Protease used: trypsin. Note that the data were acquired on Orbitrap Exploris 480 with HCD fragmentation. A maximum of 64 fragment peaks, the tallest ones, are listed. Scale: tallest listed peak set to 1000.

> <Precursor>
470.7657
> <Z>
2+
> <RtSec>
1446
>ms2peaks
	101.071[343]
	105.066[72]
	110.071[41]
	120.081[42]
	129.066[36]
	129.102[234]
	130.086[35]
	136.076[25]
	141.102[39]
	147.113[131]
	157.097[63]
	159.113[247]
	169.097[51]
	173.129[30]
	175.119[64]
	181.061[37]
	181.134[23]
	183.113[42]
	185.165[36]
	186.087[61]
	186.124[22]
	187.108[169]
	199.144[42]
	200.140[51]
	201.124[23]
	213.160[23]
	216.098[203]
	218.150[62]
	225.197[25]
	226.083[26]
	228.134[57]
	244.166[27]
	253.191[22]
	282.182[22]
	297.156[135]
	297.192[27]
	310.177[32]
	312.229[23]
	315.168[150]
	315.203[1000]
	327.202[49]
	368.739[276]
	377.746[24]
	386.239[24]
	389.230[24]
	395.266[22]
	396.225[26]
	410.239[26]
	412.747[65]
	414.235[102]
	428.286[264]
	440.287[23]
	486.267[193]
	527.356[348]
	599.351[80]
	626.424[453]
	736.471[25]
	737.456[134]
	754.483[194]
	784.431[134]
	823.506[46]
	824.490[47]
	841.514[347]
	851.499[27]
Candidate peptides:
1) GVGQLPVDR: 0.90
Molecular formula: C40H69N13O13; Theoretical neutral mass: 939.5138 Da; Share of listed intensity explained: 17%; Bonds covered: 4 of 8; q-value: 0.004; Stretches of unproven order: G1-V2, G3-Q4, P6-D8
Peaks accounted for: {"101.071": "immonium Q", "129.102": "a2", "157.097": "b2", "175.119": "y1", "186.124": "a3", "486.267": "y4", "599.351": "y5", "784.431": "y7"}